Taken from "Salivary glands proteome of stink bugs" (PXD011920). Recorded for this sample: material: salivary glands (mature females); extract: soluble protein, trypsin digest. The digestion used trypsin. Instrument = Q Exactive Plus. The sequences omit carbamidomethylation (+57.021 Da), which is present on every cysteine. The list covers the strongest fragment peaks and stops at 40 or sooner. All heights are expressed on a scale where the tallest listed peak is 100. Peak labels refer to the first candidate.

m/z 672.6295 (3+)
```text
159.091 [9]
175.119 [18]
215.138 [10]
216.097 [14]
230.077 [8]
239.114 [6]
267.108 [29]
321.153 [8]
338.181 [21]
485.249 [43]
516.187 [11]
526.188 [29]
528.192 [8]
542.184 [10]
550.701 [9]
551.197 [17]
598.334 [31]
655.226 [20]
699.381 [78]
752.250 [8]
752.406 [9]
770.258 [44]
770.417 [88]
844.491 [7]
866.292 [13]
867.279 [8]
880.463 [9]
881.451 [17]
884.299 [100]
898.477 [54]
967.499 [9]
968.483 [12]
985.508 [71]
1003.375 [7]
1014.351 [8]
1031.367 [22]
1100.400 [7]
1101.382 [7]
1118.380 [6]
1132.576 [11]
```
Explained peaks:
m/z 175.119: y1 +R
m/z 338.181: y2 +Y
m/z 485.249: y3 +F
m/z 598.334: y4 +L
m/z 699.381: y5 +T
m/z 770.417: y6 +A
m/z 898.477: y7 +Q
m/z 985.508: y8 +S
m/z 1132.576: y9 +F
m/z 267.108: b2 +HE
m/z 526.188: b5 +SGD
m/z 655.226: b6 +E
m/z 770.258: b7 +D
m/z 884.299: b8 +N
m/z 1031.367: b9 +F
m/z 516.187: b9^2+
m/z 321.153: y2-NH3
m/z 752.406: y6-H2O
m/z 880.463: y7-H2O
m/z 881.451: y7-NH3
m/z 967.499: y8-H2O
m/z 968.483: y8-NH3
m/z 752.250: b7-H2O
m/z 866.292: b8-H2O
m/z 867.279: b8-NH3
m/z 1101.382: b10-NH3
m/z 550.701: b10-H2O^2+
m/z 239.114: a2
m/z 1003.375: a9
m/z 215.138: int TL
m/z 216.097: int SQ
m/z 230.077: int DN
Peptide call: HESGDEDNFSQATLFYR (confidence 0.99)
Elemental formula: C87H122N24O32
Precursor error: +0.5 ppm
Share of listed intensity explained: 92%
Observed mass: 2014.867 Da